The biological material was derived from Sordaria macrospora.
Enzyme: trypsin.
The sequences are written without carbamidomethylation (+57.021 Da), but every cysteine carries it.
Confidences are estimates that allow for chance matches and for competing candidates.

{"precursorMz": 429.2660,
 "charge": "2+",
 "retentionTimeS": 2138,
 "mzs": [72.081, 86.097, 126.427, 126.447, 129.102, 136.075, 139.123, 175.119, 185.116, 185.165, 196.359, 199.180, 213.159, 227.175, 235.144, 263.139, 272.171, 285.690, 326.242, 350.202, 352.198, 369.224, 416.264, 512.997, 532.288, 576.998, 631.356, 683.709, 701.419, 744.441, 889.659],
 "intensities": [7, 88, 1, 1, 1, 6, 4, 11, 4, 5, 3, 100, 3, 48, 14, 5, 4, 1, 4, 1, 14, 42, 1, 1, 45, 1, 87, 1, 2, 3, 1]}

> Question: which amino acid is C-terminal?
The residue is arginine (R).

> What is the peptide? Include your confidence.
LIVYPPR
Assignment confidence: 99%

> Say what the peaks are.
m/z 72.08: V immonium
m/z 86.10: L/I immonium
m/z 136.08: Y immonium
m/z 175.12: y1
m/z 185.17: IV-CO internal
m/z 199.18: a2
m/z 213.16: IV internal
m/z 227.18: b2
m/z 235.14: VY-CO internal
m/z 263.14: VY internal
m/z 272.17: y2
m/z 326.24: b3
m/z 352.20: y3-NH3
m/z 369.22: y3
m/z 532.29: y4
m/z 631.36: y5
m/z 744.44: y6

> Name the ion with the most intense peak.
Ion a2 is the peak at m/z 199.180: the first 2 residues (LI), charge 1+, minus CO.

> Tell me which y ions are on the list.
y1, y2, y3, y4, y5 and y6.

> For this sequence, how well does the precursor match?
m/z calculated: 429.2658. Resulting error: +0.4 ppm.